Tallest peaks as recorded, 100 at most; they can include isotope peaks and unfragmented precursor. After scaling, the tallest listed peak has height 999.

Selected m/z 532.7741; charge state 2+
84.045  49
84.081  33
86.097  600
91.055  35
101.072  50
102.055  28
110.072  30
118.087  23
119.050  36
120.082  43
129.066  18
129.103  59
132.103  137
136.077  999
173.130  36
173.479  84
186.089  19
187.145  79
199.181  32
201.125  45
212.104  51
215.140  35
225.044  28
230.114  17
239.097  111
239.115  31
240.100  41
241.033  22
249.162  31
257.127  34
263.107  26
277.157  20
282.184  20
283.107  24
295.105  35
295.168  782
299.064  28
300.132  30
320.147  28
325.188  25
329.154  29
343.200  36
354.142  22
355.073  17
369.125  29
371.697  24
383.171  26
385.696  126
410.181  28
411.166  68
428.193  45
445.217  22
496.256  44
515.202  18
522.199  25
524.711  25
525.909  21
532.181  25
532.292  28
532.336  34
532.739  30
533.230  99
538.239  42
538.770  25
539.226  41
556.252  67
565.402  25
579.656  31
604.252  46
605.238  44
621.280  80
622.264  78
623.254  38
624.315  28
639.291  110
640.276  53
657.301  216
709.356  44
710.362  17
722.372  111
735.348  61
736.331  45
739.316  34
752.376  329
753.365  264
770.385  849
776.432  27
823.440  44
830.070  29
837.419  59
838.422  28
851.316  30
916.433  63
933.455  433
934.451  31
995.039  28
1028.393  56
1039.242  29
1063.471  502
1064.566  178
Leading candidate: QQNGQTIYL, probability 0.99
Chemical formula: C46H73N13O16
Calculated mass: 1063.5298 Da
Error: +3.6 ppm
Cleavages seen: 6 of 8
From protein: Ectonucleoside triphosphate diphosphohydrolase 4 (ENTPD4, Q9Y227)
Location: 378-386
Neutral mass: 1063.534 Da
Stretches of unproven order: N3-G4
Peak assignments:
mz,ion
84.05,imm. Q-NH3
86.10,imm. L/I
101.07,a1
132.10,y1
136.08,imm. Y
186.09,int(GQ)
187.15,int(TI-CO)
212.10,int(QT-H2O)
215.14,int(TI)
230.11,int(QT)
239.12,b2-H2O
257.13,b2
277.16,y2-H2O
295.17,y2
300.13,int(QNG)
325.19,int(QTI-H2O)
343.20,int(QTI)
354.14,b3-NH3
410.18,b4-H2O
411.17,b4-NH3
428.19,b4
538.24,b5-H2O
539.23,b5-NH3
556.25,b5
639.29,b6-H2O
640.28,b6-NH3
657.30,b6
752.38,b7-H2O
753.37,b7-NH3
770.39,b7
916.43,b8-NH3
933.46,b8
934.45,b8 iso1

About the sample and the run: Biological source: Homo sapiens. Experimental condition: run type: fraction series; strain: SK-N-MC expressing HLA-A*02:01; material: cells; health: Ewing sarcoma; treatment: untreated; extract: HLA class I peptides (bb7.2 immunoprecipitation); fraction: 8. Keep in mind that nobody digested this sample with a protease before measuring it. The mass spectrometer was Orbitrap Fusion.